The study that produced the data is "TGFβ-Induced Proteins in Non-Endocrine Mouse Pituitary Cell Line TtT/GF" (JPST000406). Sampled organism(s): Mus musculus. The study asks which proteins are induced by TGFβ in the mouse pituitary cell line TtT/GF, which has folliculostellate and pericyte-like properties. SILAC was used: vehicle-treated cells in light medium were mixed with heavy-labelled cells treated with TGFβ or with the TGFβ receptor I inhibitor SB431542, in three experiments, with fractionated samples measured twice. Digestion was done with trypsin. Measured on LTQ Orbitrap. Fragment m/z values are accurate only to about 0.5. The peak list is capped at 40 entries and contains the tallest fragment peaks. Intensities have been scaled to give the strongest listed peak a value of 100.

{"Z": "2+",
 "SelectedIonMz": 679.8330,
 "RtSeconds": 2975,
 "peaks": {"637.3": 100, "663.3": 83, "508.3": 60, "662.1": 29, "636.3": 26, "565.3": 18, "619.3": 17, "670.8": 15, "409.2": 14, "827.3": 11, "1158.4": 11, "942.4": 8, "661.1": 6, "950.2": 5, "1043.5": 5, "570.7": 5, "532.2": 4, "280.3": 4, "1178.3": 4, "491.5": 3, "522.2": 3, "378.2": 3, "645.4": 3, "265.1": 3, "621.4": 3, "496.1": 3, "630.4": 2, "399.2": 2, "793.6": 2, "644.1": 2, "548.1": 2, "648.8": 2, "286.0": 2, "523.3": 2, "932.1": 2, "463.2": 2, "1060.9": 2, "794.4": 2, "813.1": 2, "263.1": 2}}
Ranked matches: {"VTDTDFDGVEVR[Label:13C(6)]": 0.99}
Modified residues: a heavy SILAC label on R12; Calculated mass: 1357.6457 Da; Backbone bonds with an ion: 9 of 11; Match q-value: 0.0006; Protein's organism: Mus musculus; Measured neutral mass: 1357.651 Da; Order not shown by the fragments: F6-D7, V11-R12
Fragment matches:
- y2-NH3, 263.1
- y2, 280.3
- b4-H2O, 399.2
- y3, 409.2
- y4, 508.3
- y9++, 522.2
- b5, 532.2
- y5-NH3, 548.1
- y5, 565.3
- y10-H2O++, 570.7
- y11++, 630.4
- b6-H2O, 661.1
- b6-NH3 or y6-H2O, 662.1
- y6-NH3, 663.3
- prec-H2O++, 670.8
- y7, 827.3
- y8, 942.4
- b9, 950.2
- y9, 1043.5
- y10, 1158.4